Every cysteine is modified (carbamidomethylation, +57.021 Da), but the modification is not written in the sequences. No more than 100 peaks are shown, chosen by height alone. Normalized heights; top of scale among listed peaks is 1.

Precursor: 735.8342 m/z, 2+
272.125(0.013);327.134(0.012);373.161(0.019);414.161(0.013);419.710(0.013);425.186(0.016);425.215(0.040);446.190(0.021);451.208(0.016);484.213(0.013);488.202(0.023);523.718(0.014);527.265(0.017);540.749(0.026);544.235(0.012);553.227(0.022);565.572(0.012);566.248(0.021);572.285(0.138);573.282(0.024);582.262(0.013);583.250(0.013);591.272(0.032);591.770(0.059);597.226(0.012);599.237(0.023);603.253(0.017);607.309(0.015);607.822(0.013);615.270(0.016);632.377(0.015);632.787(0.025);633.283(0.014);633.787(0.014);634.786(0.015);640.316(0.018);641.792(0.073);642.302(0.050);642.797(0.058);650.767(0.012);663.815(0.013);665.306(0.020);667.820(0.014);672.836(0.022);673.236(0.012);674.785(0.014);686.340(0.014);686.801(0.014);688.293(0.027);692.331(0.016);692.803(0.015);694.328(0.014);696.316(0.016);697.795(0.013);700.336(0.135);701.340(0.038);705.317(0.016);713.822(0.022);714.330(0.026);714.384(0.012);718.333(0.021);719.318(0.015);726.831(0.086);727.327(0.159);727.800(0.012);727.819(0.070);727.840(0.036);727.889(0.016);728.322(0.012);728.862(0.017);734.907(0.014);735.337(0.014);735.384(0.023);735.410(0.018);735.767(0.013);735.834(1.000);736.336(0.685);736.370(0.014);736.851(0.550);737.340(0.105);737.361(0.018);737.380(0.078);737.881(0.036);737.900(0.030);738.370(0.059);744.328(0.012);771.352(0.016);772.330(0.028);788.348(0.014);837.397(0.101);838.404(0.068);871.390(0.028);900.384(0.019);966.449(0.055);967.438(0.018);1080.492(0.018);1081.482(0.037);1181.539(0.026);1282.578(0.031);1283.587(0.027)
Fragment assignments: y3 +YSR = 425.215, y4 +F = 572.285, y5 +Q = 700.336, y6 +H = 837.397, y7 +E = 966.449, y8 +N = 1080.492, y8²⁺ = 540.749, y9 +T = 1181.539, y9²⁺ = 591.272, y10 +T = 1282.578, y10²⁺ = 641.792, y11²⁺ +T = 692.331, y9-H2O²⁺ = 582.262, y10-H2O²⁺ = 632.787, b3-H2O = 272.125, b5-NH3 = 488.202, precursor-H2O²⁺ = 726.831, precursor-NH3²⁺ = 727.327, precursor²⁺ = 735.834, int. TTNE = 446.190, y10-H2O²⁺+i = 633.283, y10-H2O²⁺+2i = 633.787, y5+i = 701.340, precursor²⁺+i = 736.336, y6+i = 838.404, y10+i = 1283.587
Sequences that fit:
1. STTTNEHQFYSR - 99%
Modifications: none
Formula: C62H91N19O23
Error: +0.2 ppm
Matched intensity: 57%
Precursor neutral mass: 1469.654 Da
Stretches of unproven order: Y10-R12

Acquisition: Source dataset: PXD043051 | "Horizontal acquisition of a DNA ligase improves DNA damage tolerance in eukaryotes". organism=Adineta vaga. The proteins had been digested by trypsin. The spectra were recorded on timsTOF Pro.